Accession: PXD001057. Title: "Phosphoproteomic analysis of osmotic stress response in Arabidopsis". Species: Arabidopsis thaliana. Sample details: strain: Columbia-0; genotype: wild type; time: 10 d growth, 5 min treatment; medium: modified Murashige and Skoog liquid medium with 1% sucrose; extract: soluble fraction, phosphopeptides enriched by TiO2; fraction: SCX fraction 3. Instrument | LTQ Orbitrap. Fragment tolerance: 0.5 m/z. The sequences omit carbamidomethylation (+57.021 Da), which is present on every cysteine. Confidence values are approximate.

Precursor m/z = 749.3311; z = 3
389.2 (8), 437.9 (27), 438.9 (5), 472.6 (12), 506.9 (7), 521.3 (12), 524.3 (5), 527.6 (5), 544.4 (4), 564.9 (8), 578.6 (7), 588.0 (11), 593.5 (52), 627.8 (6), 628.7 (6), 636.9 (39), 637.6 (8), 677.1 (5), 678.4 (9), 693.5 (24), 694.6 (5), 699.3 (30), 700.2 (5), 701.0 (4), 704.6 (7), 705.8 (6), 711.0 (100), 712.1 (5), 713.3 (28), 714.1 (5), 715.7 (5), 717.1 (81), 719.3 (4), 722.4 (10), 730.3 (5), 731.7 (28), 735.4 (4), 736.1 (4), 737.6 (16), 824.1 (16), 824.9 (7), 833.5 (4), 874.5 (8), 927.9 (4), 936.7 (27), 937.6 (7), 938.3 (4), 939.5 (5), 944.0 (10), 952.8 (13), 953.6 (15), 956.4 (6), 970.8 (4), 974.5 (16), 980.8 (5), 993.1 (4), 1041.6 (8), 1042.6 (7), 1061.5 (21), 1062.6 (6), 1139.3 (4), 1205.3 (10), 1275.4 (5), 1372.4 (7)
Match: LSSSPQCTLSGSS(+79.97)PPVGS(+79.97)LPK
P(correct): 95%
Theoretical neutral mass: 2244.9739 Da
Error: -1.1 ppm
Protein: La-related protein 1A (LARP1A, Q940X9)
Measured neutral mass: 2244.971 Da
Peak labels:
717.1	parent-H3PO4(3+)
593.5	y11(2+)
636.9	y12(2+)
936.7	y17(2+) or b18-H2O(2+)
437.9	y8(2+)
693.5	y13(2+)
1061.5	b10
974.5	b9
824.1	y15(2+)
952.8	b19-H3PO4(2+)
472.6	y9-H3PO4(2+) or b5
521.3	y9(2+)
588.0	y12-H3PO4(2+)
1205.3	b12
564.9	y10(2+)
1041.6	y9 or b20-H2O(2+)
874.5	y8
1372.4	b13
956.4	b9-H2O
1062.6	b10 iso1
524.3	y4
544.4	y11-H3PO4(2+)